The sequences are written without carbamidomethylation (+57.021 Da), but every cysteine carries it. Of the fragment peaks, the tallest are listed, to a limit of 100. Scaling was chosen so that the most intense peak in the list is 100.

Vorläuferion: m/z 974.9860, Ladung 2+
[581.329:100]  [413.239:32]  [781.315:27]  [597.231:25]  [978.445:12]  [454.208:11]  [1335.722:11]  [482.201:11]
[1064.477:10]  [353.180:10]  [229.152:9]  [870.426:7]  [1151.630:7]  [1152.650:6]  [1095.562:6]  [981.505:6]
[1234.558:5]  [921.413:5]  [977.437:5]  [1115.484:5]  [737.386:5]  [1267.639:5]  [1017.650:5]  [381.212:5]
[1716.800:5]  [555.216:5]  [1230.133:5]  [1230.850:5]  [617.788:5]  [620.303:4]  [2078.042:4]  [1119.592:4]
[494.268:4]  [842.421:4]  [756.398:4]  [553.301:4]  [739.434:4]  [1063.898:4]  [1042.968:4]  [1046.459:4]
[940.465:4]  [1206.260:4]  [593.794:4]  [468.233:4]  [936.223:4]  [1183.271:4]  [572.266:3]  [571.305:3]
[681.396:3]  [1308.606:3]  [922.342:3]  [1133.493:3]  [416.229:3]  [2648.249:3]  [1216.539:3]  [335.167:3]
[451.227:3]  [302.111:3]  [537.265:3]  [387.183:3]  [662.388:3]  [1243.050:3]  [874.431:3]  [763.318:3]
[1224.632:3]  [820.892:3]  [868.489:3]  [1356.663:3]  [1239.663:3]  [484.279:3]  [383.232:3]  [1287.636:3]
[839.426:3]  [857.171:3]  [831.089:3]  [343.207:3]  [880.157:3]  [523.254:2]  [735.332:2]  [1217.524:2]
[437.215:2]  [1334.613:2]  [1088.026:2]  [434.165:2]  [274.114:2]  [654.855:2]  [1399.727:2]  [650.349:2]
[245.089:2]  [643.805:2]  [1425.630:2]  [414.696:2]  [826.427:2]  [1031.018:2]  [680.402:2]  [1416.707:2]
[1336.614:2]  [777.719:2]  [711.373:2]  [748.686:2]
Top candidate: QPSWDPSPVSSTVPAPSPL
Probability correct: 90%
Precursor error: -0.2 ppm
Source protein: Reticulon-4 (RTN4, Q9NQC3)
Protein positions: 105-123
Peptide ends: one end was not made by the enzyme
Order not fixed by the main ion series: Q1-D5, P6-S7, P8-S10, S11-T12, P16-S17, P18-L19
Matched peaks: y2 (229.152), y4 (413.239), y5 (484.279), y6 (581.329), y7 (680.402), y9 (868.489), y12 (1151.630), y14 (1335.722), y7-H2O (662.388), b4-NH3 (482.201), b5-NH3 (597.231), b7-NH3 (781.315), b9-NH3 (977.437), b10-NH3 (1064.477), internal PAPS (353.180), internal PSPV (381.212)

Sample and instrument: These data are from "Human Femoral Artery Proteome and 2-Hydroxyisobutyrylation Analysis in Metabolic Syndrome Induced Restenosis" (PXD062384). Taxon: Homo sapiens. Proteolysis: trypsin. Data were collected on timsTOF Pro. Charge deconvolution was applied to those fragments whose charge was readable.